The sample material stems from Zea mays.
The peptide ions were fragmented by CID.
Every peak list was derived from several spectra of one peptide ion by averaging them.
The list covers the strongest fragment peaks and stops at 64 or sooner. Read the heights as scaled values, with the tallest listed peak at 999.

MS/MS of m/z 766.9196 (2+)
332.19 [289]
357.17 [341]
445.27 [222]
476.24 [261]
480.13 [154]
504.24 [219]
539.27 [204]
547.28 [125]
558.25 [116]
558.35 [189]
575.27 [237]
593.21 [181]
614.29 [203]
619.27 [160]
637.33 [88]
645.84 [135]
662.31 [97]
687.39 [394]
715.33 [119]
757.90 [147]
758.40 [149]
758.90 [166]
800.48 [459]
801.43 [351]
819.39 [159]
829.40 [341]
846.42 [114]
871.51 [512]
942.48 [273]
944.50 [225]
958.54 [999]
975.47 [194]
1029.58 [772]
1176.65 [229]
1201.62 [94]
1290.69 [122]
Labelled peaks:
  332.19 y3
  445.27 y4
  558.35 y5
  687.39 y6
  800.48 y7
  871.51 y8
  958.54 y9
  1029.58 y10
  1176.65 y11
  1290.69 y12
  645.84 y12++
  357.17 b3
  504.24 b4
  575.27 b5
  662.31 b6
  846.42 b8
  975.47 b9
  1201.62 b11
  637.33 y12-NH3++
  558.25 b5-NH3
  715.33 b7-H2O
  829.40 b8-NH3
  476.24 a4
  547.28 a5
  757.90 parent-H2O++
  758.40 parent-NH3++
  758.90 parent-NH3++ M+1
Call: LENFASALELIGQK (prob. 99%)
Elemental formula: C69H113N17O22
Monoisotopic mass: 1531.8246 Da
Matched intensity: 79%
Bonds covered: 10 of 13